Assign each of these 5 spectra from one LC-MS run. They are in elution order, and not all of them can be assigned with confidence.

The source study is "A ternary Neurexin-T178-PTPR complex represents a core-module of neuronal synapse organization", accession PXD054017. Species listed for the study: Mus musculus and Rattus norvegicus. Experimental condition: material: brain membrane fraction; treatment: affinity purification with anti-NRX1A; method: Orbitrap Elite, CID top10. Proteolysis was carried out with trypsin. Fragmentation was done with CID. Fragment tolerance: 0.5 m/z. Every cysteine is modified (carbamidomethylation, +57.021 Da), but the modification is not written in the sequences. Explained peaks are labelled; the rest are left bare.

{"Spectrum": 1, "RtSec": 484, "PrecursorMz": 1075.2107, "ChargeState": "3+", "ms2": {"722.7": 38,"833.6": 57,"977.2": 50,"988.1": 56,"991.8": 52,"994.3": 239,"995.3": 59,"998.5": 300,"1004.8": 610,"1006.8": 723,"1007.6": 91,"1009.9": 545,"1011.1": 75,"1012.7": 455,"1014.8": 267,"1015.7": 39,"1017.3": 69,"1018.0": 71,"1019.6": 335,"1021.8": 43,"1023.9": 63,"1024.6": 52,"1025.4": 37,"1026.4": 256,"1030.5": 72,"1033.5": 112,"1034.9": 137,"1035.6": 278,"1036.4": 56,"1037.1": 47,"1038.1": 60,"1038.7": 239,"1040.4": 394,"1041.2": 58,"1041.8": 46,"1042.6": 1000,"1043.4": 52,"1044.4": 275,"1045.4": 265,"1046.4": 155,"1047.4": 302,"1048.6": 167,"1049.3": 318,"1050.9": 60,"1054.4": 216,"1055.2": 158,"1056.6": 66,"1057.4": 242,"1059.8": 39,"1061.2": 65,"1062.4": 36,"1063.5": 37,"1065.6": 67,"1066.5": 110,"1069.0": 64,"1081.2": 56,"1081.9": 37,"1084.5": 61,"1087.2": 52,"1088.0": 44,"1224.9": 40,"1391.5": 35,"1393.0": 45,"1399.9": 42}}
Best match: no peptide assigned

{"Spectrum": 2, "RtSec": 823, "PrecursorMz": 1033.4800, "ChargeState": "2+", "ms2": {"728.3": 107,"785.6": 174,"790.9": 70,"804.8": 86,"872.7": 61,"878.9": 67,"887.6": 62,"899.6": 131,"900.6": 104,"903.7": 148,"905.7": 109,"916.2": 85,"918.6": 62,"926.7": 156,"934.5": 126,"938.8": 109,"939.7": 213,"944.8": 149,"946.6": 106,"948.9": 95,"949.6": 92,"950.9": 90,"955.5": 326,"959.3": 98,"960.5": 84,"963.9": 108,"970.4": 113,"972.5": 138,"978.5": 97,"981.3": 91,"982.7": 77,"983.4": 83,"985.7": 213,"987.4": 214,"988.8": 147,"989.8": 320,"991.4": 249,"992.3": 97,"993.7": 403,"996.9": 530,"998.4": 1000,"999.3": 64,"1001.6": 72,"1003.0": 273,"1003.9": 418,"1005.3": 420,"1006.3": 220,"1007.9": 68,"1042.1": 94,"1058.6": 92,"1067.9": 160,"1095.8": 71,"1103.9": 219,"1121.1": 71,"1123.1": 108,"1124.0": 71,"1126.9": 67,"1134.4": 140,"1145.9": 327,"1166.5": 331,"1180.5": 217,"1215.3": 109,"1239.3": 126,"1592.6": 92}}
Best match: none found

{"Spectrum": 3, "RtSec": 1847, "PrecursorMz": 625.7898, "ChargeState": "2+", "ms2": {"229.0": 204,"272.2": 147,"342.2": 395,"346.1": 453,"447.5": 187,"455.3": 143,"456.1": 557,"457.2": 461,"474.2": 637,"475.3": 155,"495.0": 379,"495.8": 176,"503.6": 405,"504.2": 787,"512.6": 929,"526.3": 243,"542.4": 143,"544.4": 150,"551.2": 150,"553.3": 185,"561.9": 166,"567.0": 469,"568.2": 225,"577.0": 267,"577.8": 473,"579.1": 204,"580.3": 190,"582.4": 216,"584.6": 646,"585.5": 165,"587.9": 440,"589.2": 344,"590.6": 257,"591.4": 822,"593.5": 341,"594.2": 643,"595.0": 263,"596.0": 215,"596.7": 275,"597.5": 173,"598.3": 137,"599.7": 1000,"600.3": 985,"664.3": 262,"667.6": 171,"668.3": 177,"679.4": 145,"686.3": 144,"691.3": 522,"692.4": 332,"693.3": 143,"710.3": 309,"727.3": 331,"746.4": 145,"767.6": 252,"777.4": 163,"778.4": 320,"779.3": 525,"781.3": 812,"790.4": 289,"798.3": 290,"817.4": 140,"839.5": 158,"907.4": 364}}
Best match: not identified

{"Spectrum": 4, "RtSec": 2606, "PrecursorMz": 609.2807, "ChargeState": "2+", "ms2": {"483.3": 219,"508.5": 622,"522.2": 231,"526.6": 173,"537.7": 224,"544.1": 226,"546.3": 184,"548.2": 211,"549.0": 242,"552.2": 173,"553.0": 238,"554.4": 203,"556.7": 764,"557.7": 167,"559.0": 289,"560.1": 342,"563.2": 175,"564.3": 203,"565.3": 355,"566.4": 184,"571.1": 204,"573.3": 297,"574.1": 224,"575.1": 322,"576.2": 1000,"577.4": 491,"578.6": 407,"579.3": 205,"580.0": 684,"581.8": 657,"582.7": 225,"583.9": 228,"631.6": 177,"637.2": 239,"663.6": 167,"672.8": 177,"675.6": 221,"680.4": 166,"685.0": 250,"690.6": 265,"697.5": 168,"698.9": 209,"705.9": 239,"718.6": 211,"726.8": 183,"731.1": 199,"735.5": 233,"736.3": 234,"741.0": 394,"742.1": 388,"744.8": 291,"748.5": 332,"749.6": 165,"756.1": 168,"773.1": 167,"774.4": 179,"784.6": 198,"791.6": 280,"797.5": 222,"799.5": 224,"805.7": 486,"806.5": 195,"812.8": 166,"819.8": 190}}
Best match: unknown

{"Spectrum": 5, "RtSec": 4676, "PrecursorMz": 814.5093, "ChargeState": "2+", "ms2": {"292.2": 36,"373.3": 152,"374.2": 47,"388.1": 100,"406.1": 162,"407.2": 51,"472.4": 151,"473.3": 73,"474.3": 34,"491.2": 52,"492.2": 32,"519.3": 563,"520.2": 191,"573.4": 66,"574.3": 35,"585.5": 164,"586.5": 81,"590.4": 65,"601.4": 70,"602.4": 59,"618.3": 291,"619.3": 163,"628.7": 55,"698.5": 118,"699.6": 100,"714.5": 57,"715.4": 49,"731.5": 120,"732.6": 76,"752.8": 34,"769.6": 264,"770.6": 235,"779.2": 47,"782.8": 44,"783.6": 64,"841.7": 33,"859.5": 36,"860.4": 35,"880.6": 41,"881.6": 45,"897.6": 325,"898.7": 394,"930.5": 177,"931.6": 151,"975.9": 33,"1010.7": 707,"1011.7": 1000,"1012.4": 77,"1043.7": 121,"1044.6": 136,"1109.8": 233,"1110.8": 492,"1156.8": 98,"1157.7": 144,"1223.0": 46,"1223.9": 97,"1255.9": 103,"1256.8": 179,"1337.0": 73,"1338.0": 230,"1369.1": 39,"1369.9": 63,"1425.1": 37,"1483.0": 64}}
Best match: no reliable match